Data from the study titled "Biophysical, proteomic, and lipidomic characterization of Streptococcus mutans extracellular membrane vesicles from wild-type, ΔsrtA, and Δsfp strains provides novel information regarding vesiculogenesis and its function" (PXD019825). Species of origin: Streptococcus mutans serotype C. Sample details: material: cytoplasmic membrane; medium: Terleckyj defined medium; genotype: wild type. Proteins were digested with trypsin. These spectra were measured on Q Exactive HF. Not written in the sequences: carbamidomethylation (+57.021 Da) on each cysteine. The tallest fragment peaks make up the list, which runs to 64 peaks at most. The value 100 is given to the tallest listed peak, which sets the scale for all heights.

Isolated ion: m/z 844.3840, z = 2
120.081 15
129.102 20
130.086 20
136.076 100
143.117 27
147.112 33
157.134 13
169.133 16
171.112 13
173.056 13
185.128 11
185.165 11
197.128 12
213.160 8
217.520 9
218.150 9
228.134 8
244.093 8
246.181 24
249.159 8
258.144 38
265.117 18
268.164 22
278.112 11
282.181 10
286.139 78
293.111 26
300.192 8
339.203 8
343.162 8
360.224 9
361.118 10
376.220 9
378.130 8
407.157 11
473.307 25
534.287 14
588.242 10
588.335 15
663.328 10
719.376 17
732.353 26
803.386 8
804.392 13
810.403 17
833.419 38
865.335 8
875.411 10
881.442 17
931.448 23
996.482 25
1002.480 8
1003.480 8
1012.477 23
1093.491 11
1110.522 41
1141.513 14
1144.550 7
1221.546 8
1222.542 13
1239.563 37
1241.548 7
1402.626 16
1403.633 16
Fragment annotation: 147.112 is y(1) | 246.181 is y(2) | 473.307 is y(4) | 588.335 is y(5) | 719.376 is y(6) | 833.419 is y(7) | 996.482 is y(8) | 1110.522 is y(9) | 1239.563 is y(10) | 1402.626 is y(11) | 173.056 is b(2) | 286.139 is b(3) | 129.102 is y(1)-H2O | 130.086 is y(1)-NH3 | 1093.491 is y(9)-NH3 | 1221.546 is y(10)-H2O | 1222.542 is y(10)-NH3 | 258.144 is a(3) | 143.117 is int(GL-CO) | 171.112 is int(GL) | 185.165 is int(IV-CO) | 213.160 is int(IV) | 228.134 is int(NI) | 244.093 is int(EN) | 265.117 is int(YE-CO) | 278.112 is int(NY) | 293.111 is int(YE) | 343.162 is int(DNI) | 361.118 is int(NMD) | 407.157 is int(YEN) | 136.076 is immonium Y | 1403.633 is y(11) isotope
Match: DGLYENYNMDNIVK (confidence 99%)
Mods: none | Molecular formula: C73H110N18O26S | Calculated monoisotopic mass: 1686.7559 Da | Precursor mass error: -1.5 ppm | Intensity explained: 66% | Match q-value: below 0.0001 | Precursor neutral mass: 1686.753 Da
Further peaks fit a co-eluting peptide: AIEEEFGVTAAAPVAAAGAAGGEEAAAK [z=3] - 185.128 is b(2) | 218.150 is y(2) | 360.224 is y(4) | 732.353 is y(8) | 803.386 is y(9) | 875.411 is b(8) | 931.448 is y(11) | 1002.480 is y(12) | 1144.550 is y(14)